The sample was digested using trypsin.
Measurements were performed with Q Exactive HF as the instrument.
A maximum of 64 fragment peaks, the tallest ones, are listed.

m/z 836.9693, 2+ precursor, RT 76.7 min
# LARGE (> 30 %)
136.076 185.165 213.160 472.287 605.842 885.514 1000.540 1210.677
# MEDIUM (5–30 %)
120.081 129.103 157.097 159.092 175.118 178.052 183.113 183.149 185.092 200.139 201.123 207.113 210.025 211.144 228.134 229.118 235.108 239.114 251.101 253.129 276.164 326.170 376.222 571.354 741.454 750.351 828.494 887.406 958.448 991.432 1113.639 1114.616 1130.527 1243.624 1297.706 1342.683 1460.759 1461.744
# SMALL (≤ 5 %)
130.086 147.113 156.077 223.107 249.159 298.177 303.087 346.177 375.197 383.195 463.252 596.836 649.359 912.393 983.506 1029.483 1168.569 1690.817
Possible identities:
1. LVYSPLN[Deamidated]GSGLVPVTR - 0.99
Elemental formula: C76H125N19O23
Intensity explained: 70%
Cleavages seen: 11 of 15
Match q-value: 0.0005
Neutral mass: 1671.924 Da
Marked peaks:
136.076	imm Y
157.097	internal-SP-CO
175.118	y1
183.113	internal-VT-H2O
183.149	internal-PL-CO
185.092	internal-SP
185.165	a2
201.123	internal-VT
211.144	internal-PL
213.160	b2
223.107	internal-YS-CO
229.118	internal-LN[Deamidated]
251.101	internal-YS
276.164	y2
298.177	internal-SPL
326.170	internal-PLN[Deamidated]
376.222	b3
463.252	b4
472.287	y4
571.354	y5
596.836	y12-H2O++
605.842	y12++
649.359	y13++
741.454	y7
828.494	y8
885.514	y9
983.506	y10-NH3
1000.540	y10
1210.677	y12
1297.706	y13
1460.759	y14